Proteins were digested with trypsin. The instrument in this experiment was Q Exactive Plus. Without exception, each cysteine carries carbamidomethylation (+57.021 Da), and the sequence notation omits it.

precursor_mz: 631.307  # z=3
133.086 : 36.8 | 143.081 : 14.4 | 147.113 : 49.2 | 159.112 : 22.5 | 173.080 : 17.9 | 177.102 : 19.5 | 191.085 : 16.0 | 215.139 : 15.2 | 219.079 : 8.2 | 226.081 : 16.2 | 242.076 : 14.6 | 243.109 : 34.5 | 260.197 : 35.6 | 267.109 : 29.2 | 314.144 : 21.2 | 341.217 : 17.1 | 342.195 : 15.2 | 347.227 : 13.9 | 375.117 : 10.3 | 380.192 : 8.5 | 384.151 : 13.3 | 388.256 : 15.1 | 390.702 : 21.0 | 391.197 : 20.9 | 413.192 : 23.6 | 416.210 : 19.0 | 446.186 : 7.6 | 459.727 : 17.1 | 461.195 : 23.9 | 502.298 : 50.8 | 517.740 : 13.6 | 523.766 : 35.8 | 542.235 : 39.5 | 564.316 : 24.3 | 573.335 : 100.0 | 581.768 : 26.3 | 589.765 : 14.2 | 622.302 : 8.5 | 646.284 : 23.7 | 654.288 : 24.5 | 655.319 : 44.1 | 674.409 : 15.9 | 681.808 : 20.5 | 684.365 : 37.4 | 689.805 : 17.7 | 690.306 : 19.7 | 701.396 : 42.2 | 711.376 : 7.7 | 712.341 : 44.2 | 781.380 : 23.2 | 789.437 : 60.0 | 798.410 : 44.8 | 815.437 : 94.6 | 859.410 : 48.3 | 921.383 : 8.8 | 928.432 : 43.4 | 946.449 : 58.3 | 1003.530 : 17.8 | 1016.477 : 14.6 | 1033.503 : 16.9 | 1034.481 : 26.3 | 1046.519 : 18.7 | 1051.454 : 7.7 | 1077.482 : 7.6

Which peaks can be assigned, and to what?
147.113 = y1, 191.085 = internal SM-28, 219.079 = internal SM, 243.109 = internal NQ, 260.197 = y2, 267.109 = internal HE, 314.144 = internal NQA, 380.192 = internal HEI, 388.256 = y3, 413.192 = b3, 502.298 = y4, 542.235 = b4, 573.335 = y5, 655.319 = b5, 684.365 = y6-17, 701.396 = y6, 712.341 = b6, 798.410 = y7-17, 815.437 = y7, 859.410 = b7, 928.432 = b8-18, 946.449 = b8, 1016.477 = y9-17, 1033.503 = y9, 1077.482 = b9

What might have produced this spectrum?
FQHEIGFSMNQANQIK
ID confidence: high, 99%

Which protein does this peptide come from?
GH26 domain-containing protein (NEZAVI_LOCUS681, A0A9P0E342), residues 83 to 98; number of other genes with the same peptide: 1.

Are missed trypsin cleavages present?
The peptide contains none.

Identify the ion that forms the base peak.
m/z 573.335: y5, the last 5 residues (ANQIK), charge 1+.